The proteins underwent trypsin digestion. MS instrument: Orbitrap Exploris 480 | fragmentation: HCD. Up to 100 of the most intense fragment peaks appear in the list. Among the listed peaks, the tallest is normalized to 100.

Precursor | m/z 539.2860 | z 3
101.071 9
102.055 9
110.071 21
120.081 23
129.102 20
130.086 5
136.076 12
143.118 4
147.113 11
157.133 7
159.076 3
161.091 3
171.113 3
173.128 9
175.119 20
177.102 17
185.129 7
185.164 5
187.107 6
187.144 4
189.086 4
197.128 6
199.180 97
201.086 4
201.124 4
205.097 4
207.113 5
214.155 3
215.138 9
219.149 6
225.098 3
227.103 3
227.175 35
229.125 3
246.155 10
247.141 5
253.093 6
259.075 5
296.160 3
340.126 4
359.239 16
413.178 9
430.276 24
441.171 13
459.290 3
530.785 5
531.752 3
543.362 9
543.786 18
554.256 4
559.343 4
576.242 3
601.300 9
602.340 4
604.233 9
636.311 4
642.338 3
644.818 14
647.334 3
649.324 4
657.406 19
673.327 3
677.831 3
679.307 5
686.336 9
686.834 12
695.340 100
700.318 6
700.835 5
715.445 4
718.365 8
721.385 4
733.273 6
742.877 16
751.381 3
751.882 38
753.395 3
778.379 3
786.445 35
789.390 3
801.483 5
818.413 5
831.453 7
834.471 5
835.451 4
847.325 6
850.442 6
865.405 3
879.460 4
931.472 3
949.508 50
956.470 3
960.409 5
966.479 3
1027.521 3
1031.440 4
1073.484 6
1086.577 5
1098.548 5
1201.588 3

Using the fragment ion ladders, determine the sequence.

Precursor (3+) at m/z 539.2860: neutral mass 1614.836 Da.

y series, read from the C-terminus, beginning at water plus a proton (19.018):
y1 175.119: +156.101 = R
y2 246.155: +71.036 = A
y3 359.239: +113.084 = L/I
y4 430.276: +71.037 = A
y5 543.362: +113.086 = L/I
y6 657.406: +114.044 = N
y7 786.445: +129.039 = E
y8 949.508: +163.063 = Y
y10 1201.588: +252.080 = a gap (could be D + H, in either order)
From the end of the y ladder to the whole peptide (MH+): 414.26 = a gap, left open

b ladder as read from the N-terminus, with a proton (1.007) as the base:
b2 227.175: +226.168 = maybe L/I + L/I
b? 1073.484: +846.309 = a gap, left open

Across the two ladders, b 227.175 to the complement of y 1201.588: 188.09 = a gap (could be S + T, in either order)

The steps fix [226.168][188.09][252.080]YENLALAR, where a mass stands for residues that they leave open. L = Leu or Ile.

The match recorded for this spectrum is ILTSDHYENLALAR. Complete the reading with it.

226.168 = IL (calculated 226.168)
188.09 = TS (calculated 188.080)
252.080 = DH (calculated 252.086)
The whole peptide comes to 1614.837 Da, against 1614.836 measured.

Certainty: firm, 99%
Fragment annotation: 102.055 = E immonium, 110.071 = H immonium, 136.076 = Y immonium, 157.133 = int. LA-CO, 161.091 = int. TS-CO, 175.119 = y1, 185.129 = int. LA, 187.144 = int. LT-CO, 189.086 = int. TS, 197.128 = int. LT-H2O, 199.180 = a2, 215.138 = int. LT, 225.098 = int. DH-CO, 227.175 = b2, 246.155 = y2, 253.093 = int. DH, 340.126 = int. SDH, 359.239 = y3, 430.276 = y4, 441.171 = int. TSDH, 543.362 = y5, 543.786 = y9^2+, 601.300 = y10^2+, 644.818 = y11^2+, 649.324 = b6-H2O, 657.406 = y6, 686.336 = y12-H2O^2+, 686.834 = y12-H2O^2+ isotope, 695.340 = y12^2+, 742.877 = y13-H2O^2+, 751.882 = y13^2+, 786.445 = y7, 949.508 = y8, 1073.484 = b9, 1201.588 = y10